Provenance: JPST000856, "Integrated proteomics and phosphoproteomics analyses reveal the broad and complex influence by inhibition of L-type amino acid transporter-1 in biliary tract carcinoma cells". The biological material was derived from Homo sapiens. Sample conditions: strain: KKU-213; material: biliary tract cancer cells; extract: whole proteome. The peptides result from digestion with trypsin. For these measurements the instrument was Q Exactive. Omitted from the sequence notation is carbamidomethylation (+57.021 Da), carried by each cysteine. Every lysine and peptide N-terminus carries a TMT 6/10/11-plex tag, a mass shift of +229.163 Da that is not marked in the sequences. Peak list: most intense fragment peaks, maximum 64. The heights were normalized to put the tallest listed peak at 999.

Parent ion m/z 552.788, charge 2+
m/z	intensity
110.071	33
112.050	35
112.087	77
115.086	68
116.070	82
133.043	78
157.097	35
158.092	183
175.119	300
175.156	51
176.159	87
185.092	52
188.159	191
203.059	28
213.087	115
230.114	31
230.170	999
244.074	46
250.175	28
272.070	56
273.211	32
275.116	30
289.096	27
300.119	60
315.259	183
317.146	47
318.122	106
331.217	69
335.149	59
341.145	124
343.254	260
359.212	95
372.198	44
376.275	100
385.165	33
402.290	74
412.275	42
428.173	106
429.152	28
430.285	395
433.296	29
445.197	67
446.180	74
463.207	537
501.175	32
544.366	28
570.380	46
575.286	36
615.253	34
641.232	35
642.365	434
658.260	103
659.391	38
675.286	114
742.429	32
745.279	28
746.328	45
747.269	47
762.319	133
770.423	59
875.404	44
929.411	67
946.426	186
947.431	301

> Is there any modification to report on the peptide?
No, there is none to report.

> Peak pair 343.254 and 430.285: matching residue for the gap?
Gap: 87.031 | Match: serine (S) | Residue mass: 87.032

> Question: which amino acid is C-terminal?
Arginine, symbol R.

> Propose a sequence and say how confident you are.
LSPDQCR (prob. 0.99)

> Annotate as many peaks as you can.
cleaved tag (230.170), y3 (463.207), b4 (642.365), b2 (430.285), y1 (175.119), b1 (343.254), a1 (315.259), y1-NH3 (158.092), y6 (762.319), int(PDQ) (341.145), int(PD) (213.087), y5 (675.286), y2-NH3 (318.122), y5-NH3 (658.260), imm C(cam) (133.043), imm R-NH3 (112.087), a2 (402.290), y3-NH3 (446.180), y3-H2O (445.197), int(SPD) (300.119), b5 (770.423), y2 (335.149), int(SP) (185.092), b2-H2O (412.275), int(SP-CO) (157.097), a5 (742.429), int(PDQC) (501.175), int(QC) (289.096)

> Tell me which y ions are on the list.
y1, y2, y3, y5 and y6.

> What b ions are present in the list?
b1, b2, b4 and b5.

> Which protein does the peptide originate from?
Acylamino-acid-releasing enzyme (APEH, P13798), residues 307 to 313.

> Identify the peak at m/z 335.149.
m/z 335.149 is assigned as y2, that is, the last 2 residues (CR), charge 1+.